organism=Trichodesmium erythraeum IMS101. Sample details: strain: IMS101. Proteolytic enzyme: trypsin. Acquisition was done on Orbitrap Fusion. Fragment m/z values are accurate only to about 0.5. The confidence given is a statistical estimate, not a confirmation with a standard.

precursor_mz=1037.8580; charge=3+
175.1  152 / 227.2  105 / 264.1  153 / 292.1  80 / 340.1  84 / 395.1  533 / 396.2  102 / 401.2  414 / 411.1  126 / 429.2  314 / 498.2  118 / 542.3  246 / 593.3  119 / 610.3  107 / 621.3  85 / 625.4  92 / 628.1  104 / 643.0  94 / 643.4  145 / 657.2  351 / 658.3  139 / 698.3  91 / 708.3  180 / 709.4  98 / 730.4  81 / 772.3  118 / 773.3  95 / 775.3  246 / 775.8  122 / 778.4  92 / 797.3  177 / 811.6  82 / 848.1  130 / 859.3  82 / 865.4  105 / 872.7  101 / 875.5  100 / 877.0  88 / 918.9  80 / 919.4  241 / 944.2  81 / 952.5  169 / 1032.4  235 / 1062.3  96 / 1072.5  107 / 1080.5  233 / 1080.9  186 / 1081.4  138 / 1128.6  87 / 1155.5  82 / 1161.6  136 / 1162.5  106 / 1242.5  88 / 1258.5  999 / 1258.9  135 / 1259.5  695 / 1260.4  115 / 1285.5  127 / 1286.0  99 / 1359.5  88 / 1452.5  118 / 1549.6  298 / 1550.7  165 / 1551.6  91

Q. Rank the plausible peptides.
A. (pyro)-QFGILTTAHPLLSSLPGHPEIFDFDYGR
ID confidence: confident, 99%

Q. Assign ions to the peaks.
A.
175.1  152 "y1" / 227.2  105 "unknown" / 264.1  153 "unknown" / 292.1  80 "unknown" / 340.1  84 "unknown" / 395.1  533 "y3" / 396.2  102 "y3 isotope" / 401.2  414 "a4" / 411.1  126 "b4-H2O" / 429.2  314 "b4" / 498.2  118 "unknown" / 542.3  246 "b5" / 593.3  119 "unknown" / 610.3  107 "unknown" / 621.3  85 "unknown" / 625.4  92 "b6-H2O" / 628.1  104 "unknown" / 643.0  94 "unknown" / 643.4  145 "b6" / 657.2  351 "y5" / 658.3  139 "y5 isotope" / 698.3  91 "y11²⁺" / 708.3  180 "unknown" / 709.4  98 "unknown" / 730.4  81 "unknown" / 772.3  118 "y6" / 773.3  95 "unknown" / 775.3  246 "unknown" / 775.8  122 "unknown" / 778.4  92 "unknown" / 797.3  177 "b8-H2O" / 811.6  82 "unknown" / 848.1  130 "unknown" / 859.3  82 "unknown" / 865.4  105 "unknown" / 872.7  101 "unknown" / 875.5  100 "y15²⁺" / 877.0  88 "unknown" / 918.9  80 "unknown" / 919.4  241 "y7" / 944.2  81 "unknown" / 952.5  169 "b9" / 1032.4  235 "y8" / 1062.3  96 "unknown" / 1072.5  107 "unknown" / 1080.5  233 "y19²⁺" / 1080.9  186 "unknown" / 1081.4  138 "unknown" / 1128.6  87 "unknown" / 1155.5  82 "unknown" / 1161.6  136 "y9" / 1162.5  106 "y9 isotope" / 1242.5  88 "unknown" / 1258.5  999 "y10" / 1258.9  135 "unknown" / 1259.5  695 "unknown" / 1260.4  115 "unknown" / 1285.5  127 "y23²⁺" / 1286.0  99 "unknown" / 1359.5  88 "b25²⁺" / 1452.5  118 "y12" / 1549.6  298 "y13" / 1550.7  165 "y13 isotope" / 1551.6  91 "unknown"

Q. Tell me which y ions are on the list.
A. y1, y3, y5, y6, y7, y8, y9, y10, y11, y12, y13, y15, y19 and y23.